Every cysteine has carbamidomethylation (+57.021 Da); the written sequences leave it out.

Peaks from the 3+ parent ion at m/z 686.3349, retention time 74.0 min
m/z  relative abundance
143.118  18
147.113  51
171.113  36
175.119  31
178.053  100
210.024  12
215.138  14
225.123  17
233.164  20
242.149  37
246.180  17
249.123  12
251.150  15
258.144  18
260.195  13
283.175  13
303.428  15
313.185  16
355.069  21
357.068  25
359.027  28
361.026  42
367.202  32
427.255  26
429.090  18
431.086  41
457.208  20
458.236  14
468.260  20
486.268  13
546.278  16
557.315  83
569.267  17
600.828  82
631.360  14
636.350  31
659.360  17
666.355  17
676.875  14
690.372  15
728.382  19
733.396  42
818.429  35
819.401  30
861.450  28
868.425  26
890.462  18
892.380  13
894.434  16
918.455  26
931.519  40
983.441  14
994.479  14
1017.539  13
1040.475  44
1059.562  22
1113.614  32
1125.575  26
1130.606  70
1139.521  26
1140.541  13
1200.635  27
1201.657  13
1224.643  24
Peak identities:
| m/z | ion |
|---|---|
| 1040.475 | y9 |
| 175.119 | y1 |
| 819.401 | b6 |
| 1139.521 | y10 |
| 868.425 | y7 |
| 918.455 | b7 |
| 890.462 | a7 |
| 659.360 | b5 |
| 666.355 | y5 |
| 546.278 | b4 |
| 983.441 | y8 |
| 1017.539 | b8 |
Ranking:
* RFQNICVVGDSDQSIYR, almost certain, 99%
Modified residues: only the fixed ones
Molecular formula: C87H137N27O29S
Calculated mass: 2055.9796 Da
Explained intensity: 16%
Bond coverage: 9 of 16
From protein: ATP-dependent DNA helicase (BATR1942_00835, A0ABM5LTI3)
Protein positions: 242-258
Taxon: Bacillus atrophaeus
Precursor neutral mass: 2055.983 Da
Residues the ladder does not order: R1-N4, S11-D12, Q13-Y16

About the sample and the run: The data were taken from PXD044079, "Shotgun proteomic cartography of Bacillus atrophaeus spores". The specimen is from Bacillus atrophaeus ATCC 9372. Sample conditions: strain: ATCC 9372; material: spores; extract: SDS-PAGE single band, trypsin digest. Proteolytic enzyme: trypsin. Data acquired on Q Exactive HF.